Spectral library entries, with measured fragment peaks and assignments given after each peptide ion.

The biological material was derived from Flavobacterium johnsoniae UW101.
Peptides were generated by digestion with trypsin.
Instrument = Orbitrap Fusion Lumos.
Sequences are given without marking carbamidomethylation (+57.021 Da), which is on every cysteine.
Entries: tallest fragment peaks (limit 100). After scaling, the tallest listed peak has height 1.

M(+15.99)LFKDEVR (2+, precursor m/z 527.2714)
793.416 ... 1.000 [y6] / 233.131 ... 0.565 [a2] / 495.273 ... 0.545 [precursor-CH4SO++] / 646.349 ... 0.476 [y5] / 274.186 ... 0.419 [y2]
518.255 ... 0.377 [y4] / 169.133 ... 0.226 / 129.102 ... 0.222 / 120.080 ... 0.210 [immonium F] / 486.760 ... 0.198
175.118 ... 0.194 [y1] / 261.126 ... 0.193 [b2] / 403.228 ... 0.171 [y3] / 397.212 ... 0.163 [y6++] / 906.499 ... 0.134 [y7]
458.747 ... 0.128 / 408.194 ... 0.104 [b3] / 197.128 ... 0.091 [b2-CH4SO] / 780.357 ... 0.072 [b6] / 453.754 ... 0.059 [y7++]
716.358 ... 0.055 [b6-CH4SO] / 504.286 ... 0.054 / 916.487 ... 0.052 / 276.170 ... 0.051 [FK internal] / 629.328 ... 0.050 [y5-NH3]
344.196 ... 0.050 [b3-CH4SO] / 776.393 ... 0.050 [y6-NH3] / 603.355 ... 0.047 / 481.760 ... 0.045 / 651.314 ... 0.036 [b5]
750.420 ... 0.033 / 385.214 ... 0.033 [y3-H2O] / 110.071 ... 0.033 / 323.679 ... 0.033 [y5++] / 186.087 ... 0.029
158.092 ... 0.028 [y1-NH3] / 147.112 ... 0.027 / 472.746 ... 0.026 / 170.104 ... 0.026 / 815.424 ... 0.025 [b7-CH4SO]
130.086 ... 0.024 / 707.355 ... 0.024 / 299.174 ... 0.024 / 214.639 ... 0.024 / 302.181 ... 0.024
102.091 ... 0.023 / 715.434 ... 0.023 / 837.399 ... 0.022 / 142.109 ... 0.022 / 327.170 ... 0.022
889.476 ... 0.021 [y7-NH3] / 124.111 ... 0.020 / 130.031 ... 0.020 / 1047.301 ... 0.019 / 216.097 ... 0.017
485.748 ... 0.017 / 171.076 ... 0.017 / 190.511 ... 0.017 / 141.101 ... 0.016 / 253.729 ... 0.016
410.443 ... 0.016 / 436.410 ... 0.016 / 169.060 ... 0.016 / 199.152 ... 0.016 / 174.119 ... 0.014
125.209 ... 0.014 / 197.507 ... 0.014 / 168.341 ... 0.014 / 119.955 ... 0.013 / 154.946 ... 0.012
136.075 ... 0.012 / 115.200 ... 0.011 / 130.498 ... 0.011 / 116.646 ... 0.011
ID confidence: 0.99